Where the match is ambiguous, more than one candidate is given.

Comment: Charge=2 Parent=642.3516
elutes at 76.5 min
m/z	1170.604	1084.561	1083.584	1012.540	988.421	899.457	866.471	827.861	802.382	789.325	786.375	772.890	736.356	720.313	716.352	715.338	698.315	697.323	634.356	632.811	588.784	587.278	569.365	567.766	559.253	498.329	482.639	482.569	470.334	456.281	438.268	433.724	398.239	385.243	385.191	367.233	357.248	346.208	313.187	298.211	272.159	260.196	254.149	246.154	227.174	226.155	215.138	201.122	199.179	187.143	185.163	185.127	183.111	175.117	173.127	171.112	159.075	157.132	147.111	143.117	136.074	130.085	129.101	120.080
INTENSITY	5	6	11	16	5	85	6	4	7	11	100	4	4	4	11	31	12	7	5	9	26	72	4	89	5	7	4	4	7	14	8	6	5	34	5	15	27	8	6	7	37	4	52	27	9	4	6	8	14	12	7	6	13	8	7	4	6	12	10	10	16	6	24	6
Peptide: LSAILAQPEDAR
Reliability: 0.99
Next best: n/a
PTMs: none | Molecular formula: C55H94N16O19 | Theoretical neutral mass: 1282.6881 Da | Error: +0.4 ppm | Share of listed intensity explained: 64% | Bond coverage: 9 of 11 | Protein: Phosphatase (WMQ36_20900, A0ABV1DAN9) | Residues: 237-248 | Protein's organism: Enterocloster hominis | Measured neutral mass: 1282.689 Da | Order not fixed by the main ion series: P8-D10
Assigned peaks:
157.13: int. AI-CO
159.08: int. SA
173.13: a2
175.12: y1
183.11: b2-H2O
185.13: int. AI
199.18: int. IL-CO
201.12: b2
227.17: int. IL
246.15: y2
254.15: b3-H2O
272.16: b3
298.21: int. AIL
313.19: int. LAQ
357.25: a4
367.23: b4-H2O
385.24: b4
470.33: a5
498.33: b5
569.37: b6
587.28: y5
697.32: y6-H2O
698.32: y6-NH3
715.34: y6
786.38: y7
899.46: y8
1012.54: y9
1083.58: y10
1170.60: y11

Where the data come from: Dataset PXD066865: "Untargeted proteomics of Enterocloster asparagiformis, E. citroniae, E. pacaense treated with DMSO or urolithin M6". Conditions of this sample: material: cell lysate; treatment: vehicle (DMSO); time: 4 h. enzyme=trypsin. Which instrument? Orbitrap Fusion.